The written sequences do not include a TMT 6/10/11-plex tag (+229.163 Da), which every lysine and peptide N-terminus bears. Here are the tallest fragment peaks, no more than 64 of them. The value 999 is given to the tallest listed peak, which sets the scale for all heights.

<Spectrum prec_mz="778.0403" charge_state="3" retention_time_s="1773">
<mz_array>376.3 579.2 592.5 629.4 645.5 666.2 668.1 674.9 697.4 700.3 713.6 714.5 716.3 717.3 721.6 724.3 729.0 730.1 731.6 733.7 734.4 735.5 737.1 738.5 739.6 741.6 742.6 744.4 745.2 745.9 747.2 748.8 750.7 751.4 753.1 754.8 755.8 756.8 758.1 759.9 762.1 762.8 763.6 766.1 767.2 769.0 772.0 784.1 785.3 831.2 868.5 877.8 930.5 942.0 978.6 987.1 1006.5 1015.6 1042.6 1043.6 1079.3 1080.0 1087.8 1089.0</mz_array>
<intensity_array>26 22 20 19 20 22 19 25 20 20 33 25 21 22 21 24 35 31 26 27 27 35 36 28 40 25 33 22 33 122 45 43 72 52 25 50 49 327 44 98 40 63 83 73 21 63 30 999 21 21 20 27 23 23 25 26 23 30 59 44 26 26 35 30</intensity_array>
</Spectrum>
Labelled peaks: 579.2 y4, 629.4 b4, 716.3 b5, 930.5 b7
Candidate sequences:
1. TLNASDVLSAM[+15.9949]EEM[+15.9949]EFQR - 90%
Formula: C94[13C]4H159N24[15N]O36S2
Theoretical neutral mass: 2331.0926 Da
Protein: DNA polymerase epsilon subunit 3 (POLE3, Q9NRF9)
Stretches of unproven order: T1-A4, D6-V7, L8-M14, E15-R18

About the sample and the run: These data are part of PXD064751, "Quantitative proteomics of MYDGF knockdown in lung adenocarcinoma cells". The sample comes from Homo sapiens. Digestion enzyme: trypsin. Precursors were fragmented using CID; instrument: Orbitrap Fusion Lumos. Fragment tolerance: 0.5 m/z.